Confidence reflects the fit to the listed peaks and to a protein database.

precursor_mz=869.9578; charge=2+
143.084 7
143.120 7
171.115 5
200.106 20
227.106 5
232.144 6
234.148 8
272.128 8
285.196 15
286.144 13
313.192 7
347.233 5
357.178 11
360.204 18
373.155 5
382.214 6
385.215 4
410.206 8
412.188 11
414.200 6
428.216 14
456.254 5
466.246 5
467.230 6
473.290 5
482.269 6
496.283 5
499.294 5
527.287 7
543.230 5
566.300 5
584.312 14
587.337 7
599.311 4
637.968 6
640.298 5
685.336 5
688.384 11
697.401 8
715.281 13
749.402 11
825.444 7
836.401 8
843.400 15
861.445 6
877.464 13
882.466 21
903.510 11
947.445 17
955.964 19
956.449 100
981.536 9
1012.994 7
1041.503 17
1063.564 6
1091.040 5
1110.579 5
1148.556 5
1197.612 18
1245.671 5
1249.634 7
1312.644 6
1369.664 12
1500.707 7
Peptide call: IENHN[+0.9840]NIPTMNILSK
Match confidence: tentative, 40%
Also possible: IENHNN[+0.9840]IPTMNILSK - speculative, 35%; something else - speculative, 25%
These differ only in where the modification sits.
Precursor neutral mass: 1737.901 Da
Explained peaks (top candidate):
y6-NH3	688.384
b3	357.178
y8	903.510
b7	836.401
y2	234.148
b8++	467.230
p-NH3++	861.445
b11++	640.298
y3	347.233
y11	1245.671

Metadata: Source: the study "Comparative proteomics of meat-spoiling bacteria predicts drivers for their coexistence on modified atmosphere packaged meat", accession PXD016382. Experimental condition: material: bacterial cells; medium: meat simulation medium; time: exponential growth phase. The digestion used trypsin. Data were collected with HCD fragmentation on Q Exactive HF-X.